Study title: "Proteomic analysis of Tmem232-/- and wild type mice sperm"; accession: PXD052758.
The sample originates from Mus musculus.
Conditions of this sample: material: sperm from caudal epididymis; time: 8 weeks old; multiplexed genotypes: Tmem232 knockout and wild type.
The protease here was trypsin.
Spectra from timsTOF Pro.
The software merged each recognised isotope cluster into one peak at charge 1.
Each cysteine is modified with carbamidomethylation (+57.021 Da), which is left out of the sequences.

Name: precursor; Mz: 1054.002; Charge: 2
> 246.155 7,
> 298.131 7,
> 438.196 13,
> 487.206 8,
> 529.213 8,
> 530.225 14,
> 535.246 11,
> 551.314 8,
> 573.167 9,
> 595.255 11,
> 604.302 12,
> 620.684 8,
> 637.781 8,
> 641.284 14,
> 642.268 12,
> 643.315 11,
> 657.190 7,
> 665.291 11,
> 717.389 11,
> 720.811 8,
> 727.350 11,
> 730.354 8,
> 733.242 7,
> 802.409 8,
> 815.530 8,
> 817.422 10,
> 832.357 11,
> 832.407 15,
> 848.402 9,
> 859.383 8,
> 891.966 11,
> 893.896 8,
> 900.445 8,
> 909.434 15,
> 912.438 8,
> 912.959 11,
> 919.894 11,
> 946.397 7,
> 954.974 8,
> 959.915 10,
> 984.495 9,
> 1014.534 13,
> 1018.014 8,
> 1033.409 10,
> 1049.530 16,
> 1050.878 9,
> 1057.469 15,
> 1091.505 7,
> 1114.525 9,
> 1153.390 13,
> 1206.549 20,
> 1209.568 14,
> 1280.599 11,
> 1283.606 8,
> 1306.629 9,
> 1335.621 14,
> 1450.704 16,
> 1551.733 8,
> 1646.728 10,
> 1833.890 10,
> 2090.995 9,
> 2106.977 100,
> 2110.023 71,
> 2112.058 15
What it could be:
- LCQQLEMLENTQEIMAR (0.90)
Mods: only the fixed ones; Elemental formula: C86H147N25O30S3; Theoretical neutral mass: 2105.9908 Da; Bonds covered: 6 of 16; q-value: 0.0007; From protein: Cilia- and flagella-associated protein 157 (Cfap157, Q0VFX2); Location: 264-280; Species: Mus musculus
What each peak is:
- y2, 246.155
- b4, 530.225
- b5, 643.315
- y6-17, 730.354
- y9, 1091.505
- y11, 1335.621
- y15, 1833.890
- precursor, 2106.977